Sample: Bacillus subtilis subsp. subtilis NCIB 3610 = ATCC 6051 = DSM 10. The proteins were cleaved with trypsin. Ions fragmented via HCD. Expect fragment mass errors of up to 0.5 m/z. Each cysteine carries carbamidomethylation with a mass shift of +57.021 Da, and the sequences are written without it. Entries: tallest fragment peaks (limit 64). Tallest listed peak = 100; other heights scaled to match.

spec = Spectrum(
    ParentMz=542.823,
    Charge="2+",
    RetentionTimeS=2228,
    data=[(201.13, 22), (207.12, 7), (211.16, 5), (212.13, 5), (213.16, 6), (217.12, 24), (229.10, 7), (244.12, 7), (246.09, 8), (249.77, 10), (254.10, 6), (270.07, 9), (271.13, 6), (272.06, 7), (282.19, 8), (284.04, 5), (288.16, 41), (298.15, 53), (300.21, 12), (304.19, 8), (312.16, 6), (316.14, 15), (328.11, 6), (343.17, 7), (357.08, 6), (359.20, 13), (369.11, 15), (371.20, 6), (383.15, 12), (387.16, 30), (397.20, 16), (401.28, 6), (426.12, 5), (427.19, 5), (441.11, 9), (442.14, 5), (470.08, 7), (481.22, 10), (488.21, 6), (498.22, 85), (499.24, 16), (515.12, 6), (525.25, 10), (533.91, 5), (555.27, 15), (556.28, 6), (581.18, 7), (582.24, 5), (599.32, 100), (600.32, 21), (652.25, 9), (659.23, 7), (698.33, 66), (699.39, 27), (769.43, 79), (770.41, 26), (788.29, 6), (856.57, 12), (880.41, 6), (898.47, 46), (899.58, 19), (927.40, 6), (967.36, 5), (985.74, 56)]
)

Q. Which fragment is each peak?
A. {"y2-18": 270.07, "y2": 288.16, "b3-18": 298.15, "y5(2+)": 300.21, "b3": 316.14, "a4": 359.20, "b4-18": 369.11, "y3-18": 383.15, "b4": 387.16, "y3": 401.28, "y4-17": 481.22, "y4": 498.22, "y4 iso1": 499.24, "precursor-18(2+)": 533.91, "y5": 599.32, "y5 iso1": 600.32, "y6": 698.33, "y6 iso1": 699.39, "y7": 769.43, "y7 iso1": 770.41, "y8-18": 880.41, "y8": 898.47, "y8 iso1": 899.58, "y9": 985.74}

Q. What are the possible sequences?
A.
1) VSEAVTPLLR 0.99

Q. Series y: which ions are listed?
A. y2, y3, y4, y5, y6, y7, y8 and y9.